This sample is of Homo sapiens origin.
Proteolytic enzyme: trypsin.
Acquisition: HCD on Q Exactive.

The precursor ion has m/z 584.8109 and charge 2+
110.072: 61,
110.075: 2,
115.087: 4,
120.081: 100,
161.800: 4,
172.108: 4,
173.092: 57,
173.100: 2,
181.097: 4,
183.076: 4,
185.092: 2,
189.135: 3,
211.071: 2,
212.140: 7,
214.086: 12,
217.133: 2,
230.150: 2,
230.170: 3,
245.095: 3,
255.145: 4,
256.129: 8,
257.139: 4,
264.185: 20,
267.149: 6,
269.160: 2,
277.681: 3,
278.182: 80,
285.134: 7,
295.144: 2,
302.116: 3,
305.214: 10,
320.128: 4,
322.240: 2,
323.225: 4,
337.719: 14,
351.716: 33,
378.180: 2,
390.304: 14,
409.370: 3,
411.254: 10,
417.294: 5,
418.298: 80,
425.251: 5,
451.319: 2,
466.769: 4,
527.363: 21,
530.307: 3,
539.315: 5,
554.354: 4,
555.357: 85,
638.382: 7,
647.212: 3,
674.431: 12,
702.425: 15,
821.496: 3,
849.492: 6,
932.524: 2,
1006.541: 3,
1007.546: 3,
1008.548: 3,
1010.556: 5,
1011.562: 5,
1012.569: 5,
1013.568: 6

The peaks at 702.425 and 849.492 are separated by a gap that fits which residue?
The residue mass of phenylalanine (F) is 147.068, which matches the gap of 147.067.

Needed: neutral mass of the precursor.
That works out to 1167.607 Da: (m/z − 1.00728) × 2.

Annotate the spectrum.
immonium F = 120.081 | b2+ = 555.357 | b1+ = 418.298 | immonium H = 110.072 | y2+ = 173.092 | a2+ = 527.363 | b3+ = 702.425 | a1+ = 390.304 | a3+ = 674.431 | intact tag = 305.214 | y3-CH4SO+ = 256.129 | int HF = 285.134 | int FF-CO = 267.149 | b4+ = 849.492 | b4++ = 425.251 | y3+ = 320.128 | int HF-CO = 257.139 | a4+ = 821.496 | int M(+15.99)P = 245.095 | y3-H2O+ = 302.116 | int FF = 295.144

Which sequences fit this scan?
(+304.21)-LHFFM(+15.99)PG
Match probability: 95%

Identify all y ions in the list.
y2 and y3.

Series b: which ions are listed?
b1, b2, b3 and b4.